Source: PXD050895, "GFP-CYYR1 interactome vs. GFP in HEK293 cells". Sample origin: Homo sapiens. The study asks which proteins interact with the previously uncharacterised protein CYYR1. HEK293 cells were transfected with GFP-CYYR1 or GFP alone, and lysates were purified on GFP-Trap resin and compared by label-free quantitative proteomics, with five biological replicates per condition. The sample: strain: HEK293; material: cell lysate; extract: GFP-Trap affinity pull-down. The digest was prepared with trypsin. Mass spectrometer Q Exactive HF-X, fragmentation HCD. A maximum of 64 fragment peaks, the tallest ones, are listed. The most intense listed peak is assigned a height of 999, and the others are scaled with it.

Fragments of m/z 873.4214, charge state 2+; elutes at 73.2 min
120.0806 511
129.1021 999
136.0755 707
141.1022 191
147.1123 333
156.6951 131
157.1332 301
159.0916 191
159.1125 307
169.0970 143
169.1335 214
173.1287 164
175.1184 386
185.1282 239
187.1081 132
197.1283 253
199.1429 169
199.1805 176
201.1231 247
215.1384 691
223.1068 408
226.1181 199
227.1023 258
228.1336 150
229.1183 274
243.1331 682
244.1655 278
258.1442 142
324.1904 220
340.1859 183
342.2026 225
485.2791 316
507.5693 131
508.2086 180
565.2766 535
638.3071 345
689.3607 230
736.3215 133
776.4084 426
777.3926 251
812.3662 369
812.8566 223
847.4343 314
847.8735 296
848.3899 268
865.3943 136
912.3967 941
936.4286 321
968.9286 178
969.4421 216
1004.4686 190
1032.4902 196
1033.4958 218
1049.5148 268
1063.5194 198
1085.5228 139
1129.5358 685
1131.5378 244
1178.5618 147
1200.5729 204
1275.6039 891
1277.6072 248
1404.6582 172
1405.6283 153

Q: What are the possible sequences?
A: EIVEPELSIEVCEEK [90%]

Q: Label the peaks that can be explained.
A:
y1 +K 147.1123
y4 +CEE 508.2086
y6 +EV 736.3215
y8 +SI 936.4286
y9 +L 1049.5148
y10 +E 1178.5618
y11 +P 1275.6039
y11²⁺ 638.3071
y12 +E 1404.6582
b2 +EI 243.1331
b3 +V 342.2026
y1-H2O 129.1021
y2-H2O 258.1442
y9-NH3 1032.4902
b3-H2O 324.1904
a2 215.1384
internal-PEL 340.1859
y9-NH3+i 1033.4958

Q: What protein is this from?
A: Cytoskeleton-associated protein 5 (CKAP5, Q14008), residues 581 to 595.